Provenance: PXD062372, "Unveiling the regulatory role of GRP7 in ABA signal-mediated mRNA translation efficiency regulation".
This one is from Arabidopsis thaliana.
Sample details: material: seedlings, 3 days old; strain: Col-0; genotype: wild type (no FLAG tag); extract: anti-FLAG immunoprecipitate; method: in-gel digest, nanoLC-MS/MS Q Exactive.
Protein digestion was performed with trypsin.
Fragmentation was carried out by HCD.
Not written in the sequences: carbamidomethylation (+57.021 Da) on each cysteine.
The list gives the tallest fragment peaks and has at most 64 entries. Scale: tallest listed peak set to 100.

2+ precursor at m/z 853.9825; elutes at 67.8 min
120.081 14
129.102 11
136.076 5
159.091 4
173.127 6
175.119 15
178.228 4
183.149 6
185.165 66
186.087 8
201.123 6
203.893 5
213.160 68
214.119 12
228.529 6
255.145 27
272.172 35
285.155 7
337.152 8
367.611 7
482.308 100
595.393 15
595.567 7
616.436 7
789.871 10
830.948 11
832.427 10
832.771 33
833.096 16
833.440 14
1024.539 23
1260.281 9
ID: IVVNASVENWLPLPR
Reliability: highly likely
Runners-up: -
Elemental formula: C79H127N21O21; Precursor error: -0.6 ppm; Cleavages seen: 5 of 14; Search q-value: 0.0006; Order not shown by the fragments: I1-V2, V3-W10, P12-L13
Identified fragments:
| m/z | ion |
|---|---|
| 482.308 | y4 |
| 213.160 | b2 |
| 185.165 | a2 |
| 272.172 | y2 |
| 255.145 | y2-NH3 |
| 595.393 | y5 |
| 175.119 | y1 |
| 214.119 | internal VN |
| 186.087 | internal NA |
| 285.155 | internal VNA |
| 159.091 | imm. W |